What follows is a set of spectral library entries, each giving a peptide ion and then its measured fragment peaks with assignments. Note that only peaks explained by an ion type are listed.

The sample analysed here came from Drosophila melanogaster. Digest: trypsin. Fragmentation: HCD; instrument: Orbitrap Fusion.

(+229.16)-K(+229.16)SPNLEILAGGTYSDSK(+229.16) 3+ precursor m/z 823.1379
136.076 43 imm(Y)
230.170 360 tag ion
376.275 120 y1+
443.280 150 b4++
463.307 321 y2+
499.822 137 b5++
564.343 999 b6++
578.334 81 y3+
587.427 52 b1+
620.886 404 b7++
665.365 162 y4+
674.458 40 b2+
677.428 155 b8++
712.946 45 b9++
713.448 47 b9++ iso1
828.429 98 y5+
885.555 38 b4+
929.476 37 y6+
986.497 64 y7+
1043.518 184 y8+
1114.555 142 y9+
1127.680 123 b6+
1227.639 69 y10+
1240.762 33 b7+
Confidence in the match: confident

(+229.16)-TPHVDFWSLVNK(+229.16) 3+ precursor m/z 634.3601
120.081 42 imm(F)
159.092 130 imm(W)
230.170 222 tag ion
235.119 25 int. PH
283.168 329 b3++
331.217 136 b1+
332.702 77 b4++
376.275 174 y1+
390.215 999 b5++
449.214 37 int. PHVD
463.750 207 b6++
473.291 59 y2-NH3+
490.318 578 y2+
537.334 49 a3+
556.789 49 b7++
565.329 289 b3+
589.387 427 y3+
591.300 155 b8-H2O++
600.305 154 b8++
636.403 29 a4+
664.397 62 b4+
702.471 193 y4+
779.424 189 b5+
789.502 348 y5+
898.498 27 a6+
926.492 84 b6+
975.582 74 y6+
1122.650 23 y7+
Confidence in the match: confident

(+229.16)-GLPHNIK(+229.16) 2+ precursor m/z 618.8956
230.170 999 tag ion
287.191 199 b1+
370.734 53 y4++
372.280 232 a2+
376.275 424 y1+
400.275 297 b2+
489.358 92 y2+
603.401 199 y3+
740.460 72 y4+
748.428 88 b5+
837.513 328 y5+
Confidence in the match: confident

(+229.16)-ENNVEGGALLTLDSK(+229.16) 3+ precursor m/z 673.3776
187.144 156 int. LT-CO
197.128 60 int. LT-H2O
215.139 100 int. LT
230.170 348 tag ion
244.093 71 int. EGG
359.212 56 b1+
376.275 350 y1+
463.307 819 y2+
473.255 83 b2+
560.325 68 y3-H2O+
578.334 927 y3+
587.298 492 b3+
658.372 111 y11-NH3++
686.367 429 b4+
691.418 421 y4+
792.466 544 y5+
815.410 253 b5+
872.430 85 b6+
905.550 183 y6+
929.453 545 b7+
972.495 206 a8+
1000.489 999 b8+
1113.573 262 b9+
1114.576 280 b9+ iso1
Confidence in the match: confident